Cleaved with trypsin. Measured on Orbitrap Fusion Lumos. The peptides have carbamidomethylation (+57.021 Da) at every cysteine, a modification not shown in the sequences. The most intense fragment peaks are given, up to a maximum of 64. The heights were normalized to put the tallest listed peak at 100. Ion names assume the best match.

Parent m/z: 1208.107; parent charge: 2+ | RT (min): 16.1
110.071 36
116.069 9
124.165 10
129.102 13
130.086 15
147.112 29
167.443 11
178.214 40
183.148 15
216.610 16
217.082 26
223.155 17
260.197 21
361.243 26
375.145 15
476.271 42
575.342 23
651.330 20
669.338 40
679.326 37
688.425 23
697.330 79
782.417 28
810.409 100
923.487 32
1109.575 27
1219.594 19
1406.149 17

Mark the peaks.
immonium H	110.07
y1-18	129.10
y1-17	130.09
y1	147.11
internal SE	217.08
y2	260.20
y3	361.24
y4	476.27
y5	575.34
a6	669.34
b6-18	679.33
y6	688.43
b6	697.33
a7	782.42
b7	810.41
b8	923.49
b9	1109.58
y11	1219.59

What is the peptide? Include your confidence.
{"EYGPIHILWSASEEDLVDTLK": "99%"}

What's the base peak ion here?
Peak at m/z 810.409, assigned b7: the first 7 residues (EYGPIHI), charge 1+.

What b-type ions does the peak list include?
b6, b7, b8 and b9.